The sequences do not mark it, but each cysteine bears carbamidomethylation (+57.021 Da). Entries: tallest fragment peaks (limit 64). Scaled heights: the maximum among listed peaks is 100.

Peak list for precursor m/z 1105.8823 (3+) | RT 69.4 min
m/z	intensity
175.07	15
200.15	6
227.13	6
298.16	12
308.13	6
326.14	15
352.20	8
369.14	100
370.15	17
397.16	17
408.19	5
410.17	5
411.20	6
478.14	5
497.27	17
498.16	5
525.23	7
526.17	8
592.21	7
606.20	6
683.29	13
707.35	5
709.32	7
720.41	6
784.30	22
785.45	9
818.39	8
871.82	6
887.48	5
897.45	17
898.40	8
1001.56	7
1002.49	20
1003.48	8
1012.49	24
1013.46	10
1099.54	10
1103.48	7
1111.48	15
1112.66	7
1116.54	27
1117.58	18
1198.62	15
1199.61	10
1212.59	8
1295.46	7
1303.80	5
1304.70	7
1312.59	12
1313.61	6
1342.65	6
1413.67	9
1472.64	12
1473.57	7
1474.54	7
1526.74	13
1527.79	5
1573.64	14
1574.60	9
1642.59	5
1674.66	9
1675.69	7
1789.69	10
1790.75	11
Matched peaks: 175.07 y1, 369.14 y3, 683.29 y5, 784.30 y6, 897.45 y7, 1012.49 y8, 1111.48 y9, 1198.62 y10, 1312.59 y11, 1472.64 y12, 1573.64 y13, 1674.66 y14, 1789.69 y15, 326.14 b3, 397.16 b4, 525.23 b5, 709.32 b7, 1116.54 b11, 1342.65 b13, 1413.67 b14, 707.35 b14++, 1526.74 b15, 871.82 b17++, 1103.48 b21++, 352.20 y3-NH3, 308.13 b3-H2O, 1099.54 b11-NH3, 298.16 a3, 497.27 y4 or a5, 1002.49 b10 or b19++, 370.15 y3 iso1, 785.45 y6 iso1, 898.40 y7 iso1, 1013.46 y8 iso1, 1112.66 y9 iso1, 1117.58 b11 iso1, 1199.61 y10 iso1, 1313.61 y11 iso1, 1473.57 y12 iso1, 1527.79 b15 iso1, 1574.60 y13 iso1, 1675.69 y14 iso1, 1790.75 y15 iso1
Leading candidate: DPIAKPSPPVNPEAIDTTCNSVDLTWQPPR
Match probability: 0.99
Elemental formula: C145H227N39O48S
Matched intensity: 82%
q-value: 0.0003
Protein's organism: Homo sapiens
Observed mass: 3314.625 Da

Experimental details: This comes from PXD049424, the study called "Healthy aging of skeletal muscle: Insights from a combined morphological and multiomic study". The sample is from Homo sapiens. Digestion protease: trypsin. The spectra come from Orbitrap Fusion Lumos, and fragmentation was by HCD. MS2 resolution: low (0.5 m/z tolerance).